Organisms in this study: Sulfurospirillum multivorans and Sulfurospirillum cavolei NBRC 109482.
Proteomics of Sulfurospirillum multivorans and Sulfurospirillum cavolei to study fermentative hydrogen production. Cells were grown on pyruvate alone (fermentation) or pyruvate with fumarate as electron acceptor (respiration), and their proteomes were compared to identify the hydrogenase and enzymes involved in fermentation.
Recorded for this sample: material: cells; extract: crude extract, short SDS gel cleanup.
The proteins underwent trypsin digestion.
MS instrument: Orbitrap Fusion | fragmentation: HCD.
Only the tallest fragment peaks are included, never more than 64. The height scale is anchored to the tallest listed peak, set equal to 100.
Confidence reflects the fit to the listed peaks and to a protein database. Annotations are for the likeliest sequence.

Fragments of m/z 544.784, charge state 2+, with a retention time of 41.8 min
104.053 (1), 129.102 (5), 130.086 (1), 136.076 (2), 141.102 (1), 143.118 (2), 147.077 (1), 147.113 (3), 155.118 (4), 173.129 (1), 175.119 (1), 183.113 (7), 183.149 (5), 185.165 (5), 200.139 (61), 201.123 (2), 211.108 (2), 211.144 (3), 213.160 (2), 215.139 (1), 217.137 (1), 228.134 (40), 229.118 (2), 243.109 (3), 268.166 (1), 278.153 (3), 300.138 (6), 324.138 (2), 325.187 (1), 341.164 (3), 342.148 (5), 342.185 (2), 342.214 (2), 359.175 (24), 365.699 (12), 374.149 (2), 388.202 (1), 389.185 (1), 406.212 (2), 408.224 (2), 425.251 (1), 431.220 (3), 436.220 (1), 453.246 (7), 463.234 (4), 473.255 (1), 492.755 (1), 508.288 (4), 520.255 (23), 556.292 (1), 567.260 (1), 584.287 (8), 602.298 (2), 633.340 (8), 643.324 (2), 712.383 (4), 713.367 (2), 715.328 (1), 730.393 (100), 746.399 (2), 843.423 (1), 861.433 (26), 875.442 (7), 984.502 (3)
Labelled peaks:
104.053,immonium M
129.102,y1-H2O
130.086,y1-NH3
147.113,y1
183.149,internal-PI-CO
200.139,a2
211.108,b2-NH3
211.144,internal-PI
228.134,b2
243.109,internal-GGQ
268.166,internal-PIG
278.153,y2
325.187,internal-PIGG
341.164,b3-H2O
342.148,b3-NH3
342.185,internal-LMP
359.175,b3
365.699,y7++
374.149,internal-GGQM
388.202,y3-H2O
389.185,y3-NH3
406.212,y3
431.220,y8++
453.246,internal-PIGGQ
463.234,y4
520.255,y5
584.287,internal-PIGGQM
633.340,y6
713.367,y7-NH3
730.393,y7
861.433,y8
First choice: NLMPIGGQMK - almost certain
Modified residues: none
Molecular formula: C46H81N13O13S2
Bonds covered: 8 of 9
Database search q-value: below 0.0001
Source protein: Membrane protein (SMUL_1253, A0AA86ALM7)
Protein positions: 113-122
Neutral mass: 1087.553 Da